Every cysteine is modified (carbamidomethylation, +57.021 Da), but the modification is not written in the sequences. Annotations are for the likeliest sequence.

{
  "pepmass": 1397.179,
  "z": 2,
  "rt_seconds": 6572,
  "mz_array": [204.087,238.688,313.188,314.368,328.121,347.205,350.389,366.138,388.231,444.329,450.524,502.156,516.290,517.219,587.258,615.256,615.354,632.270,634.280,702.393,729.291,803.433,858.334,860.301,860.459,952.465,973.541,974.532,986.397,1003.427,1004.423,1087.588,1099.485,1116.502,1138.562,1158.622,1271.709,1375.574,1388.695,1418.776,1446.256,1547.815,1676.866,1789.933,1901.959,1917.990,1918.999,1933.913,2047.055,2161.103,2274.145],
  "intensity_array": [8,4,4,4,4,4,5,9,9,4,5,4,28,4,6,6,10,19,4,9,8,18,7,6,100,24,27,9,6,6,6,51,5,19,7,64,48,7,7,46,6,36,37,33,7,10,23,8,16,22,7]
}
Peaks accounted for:
| m/z | ion |
|---|---|
| 860.459 | y8 |
| 1158.622 | y11 |
| 1087.588 | y10 |
| 1271.709 | y12 |
| 1418.776 | y13 |
| 1676.866 | y15 |
| 1547.815 | y14 |
| 1789.933 | y16 |
| 516.290 | y4 |
| 973.541 | y9 |
| 1918.999 | y17 iso1 |
| 2161.103 | y19 |
| 632.270 | b6 |
| 1116.502 | b10 |
| 803.433 | y7 |
| 2047.055 | y18 |
| 1917.990 | y17 |
| 615.354 | y5 |
| 388.231 | y3 |
| 702.393 | y6 |
| 729.291 | b7-NH3 |
| 858.334 | b8-NH3 |
| 2274.145 | y20 |
| 1004.423 | b9 iso1 |
| 986.397 | b9-NH3 |
| 1003.427 | b9 |
| 1099.485 | b10-NH3 |
| 502.156 | b5-NH3 |
Leading candidate: MGSENLNEQLEEFLANIGTSVQNVR as its M+1 isotope - 0.90
PTMs: none
Formula: C117H190N34O43S
Calculated monoisotopic mass: 2791.3447 Da
Intensity explained: 82%
Bonds covered: 18 of 24
Source protein: DCC-interacting protein 13-alpha (APPL1, Q9UKG1)
Location: 213-237
Protein's organism: Homo sapiens
Neutral mass: 2792.343 Da (M+1 peak)

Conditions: Sampled organism(s): Homo sapiens. Experimental condition: material: lung tissue; clinical group: lung adenocarcinoma tumor; method: nanoLC-MS/MS, Q Exactive Plus, data-dependent, label-free. Digestion of the proteins employed trypsin. These are HCD spectra.